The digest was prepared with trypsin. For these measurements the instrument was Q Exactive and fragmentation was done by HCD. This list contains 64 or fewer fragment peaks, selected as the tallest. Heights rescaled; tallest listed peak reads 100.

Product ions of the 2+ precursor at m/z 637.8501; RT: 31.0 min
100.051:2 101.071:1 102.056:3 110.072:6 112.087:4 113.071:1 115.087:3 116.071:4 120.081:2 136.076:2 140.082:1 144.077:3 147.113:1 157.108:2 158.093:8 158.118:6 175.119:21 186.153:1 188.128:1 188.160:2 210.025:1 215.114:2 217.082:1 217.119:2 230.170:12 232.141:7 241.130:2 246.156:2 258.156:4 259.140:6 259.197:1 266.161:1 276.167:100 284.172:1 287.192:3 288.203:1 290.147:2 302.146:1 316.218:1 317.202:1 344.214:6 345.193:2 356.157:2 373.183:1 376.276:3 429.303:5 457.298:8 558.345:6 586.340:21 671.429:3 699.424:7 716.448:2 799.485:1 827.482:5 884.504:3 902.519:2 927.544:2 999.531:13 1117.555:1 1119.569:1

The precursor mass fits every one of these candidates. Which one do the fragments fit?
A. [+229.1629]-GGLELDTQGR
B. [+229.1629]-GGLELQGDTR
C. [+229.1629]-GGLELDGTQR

B, [+229.1629]-GGLELQGDTR.

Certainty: near certain, 99%
Ion assignments: immonium Q = 101.071 | immonium E = 102.056 | immonium R-NH3 = 112.087 | y1-H2O = 157.108 | y1-NH3 = 158.093 | y1 = 175.119 | int. DT = 217.082 | tag ion = 230.170 | y2-H2O = 258.156 | y2-NH3 = 259.140 | a1 = 259.197 | y2 = 276.167 | b1 = 287.192 | a2 = 316.218 | b2 = 344.214 | y3-H2O = 373.183 | a3 = 429.303 | b3 = 457.298 | a4 = 558.345 | b4 = 586.340 | a5 = 671.429 | b5 = 699.424 | a6 = 799.485 | b6 = 827.482 | b7 = 884.504 | b8 = 999.531